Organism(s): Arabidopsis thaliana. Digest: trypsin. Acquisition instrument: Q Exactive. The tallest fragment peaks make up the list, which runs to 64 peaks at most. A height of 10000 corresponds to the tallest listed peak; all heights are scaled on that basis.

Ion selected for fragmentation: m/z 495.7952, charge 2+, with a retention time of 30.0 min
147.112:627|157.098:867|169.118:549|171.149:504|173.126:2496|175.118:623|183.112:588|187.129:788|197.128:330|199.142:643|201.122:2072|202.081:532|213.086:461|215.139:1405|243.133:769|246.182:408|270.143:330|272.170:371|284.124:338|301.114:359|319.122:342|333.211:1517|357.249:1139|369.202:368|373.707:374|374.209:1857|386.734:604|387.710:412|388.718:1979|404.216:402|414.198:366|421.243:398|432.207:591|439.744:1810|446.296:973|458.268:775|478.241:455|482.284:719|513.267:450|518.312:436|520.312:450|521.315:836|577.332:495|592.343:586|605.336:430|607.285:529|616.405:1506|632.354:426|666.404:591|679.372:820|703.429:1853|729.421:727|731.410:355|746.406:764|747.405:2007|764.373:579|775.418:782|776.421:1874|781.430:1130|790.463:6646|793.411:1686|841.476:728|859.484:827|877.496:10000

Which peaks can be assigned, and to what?
147.11,y1 +K
246.18,y2 +V
333.21,y3 +S
446.30,y4 +I
616.41,y6 +GI
703.43,y7 +S
790.46,y8 +S
877.50,y9 +S
201.12,b2 +IS
432.21,b5 +SSG
386.73,y8-H2O^2+
859.48,y9-H2O
183.11,b2-H2O
270.14,b3-H2O
414.20,b5-H2O
173.13,a2
319.12,internal-SSSG

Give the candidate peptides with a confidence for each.
1. ISSSGIISVK, probability 0.99

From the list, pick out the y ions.
y1, y2, y3, y4, y6, y7, y8 and y9.

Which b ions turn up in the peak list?
b2 and b5.

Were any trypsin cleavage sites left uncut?
No missed cleavages.

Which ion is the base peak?
The signal at m/z 877.496 corresponds to y9, namely the last 9 residues (SSSGIISVK), charge 1+.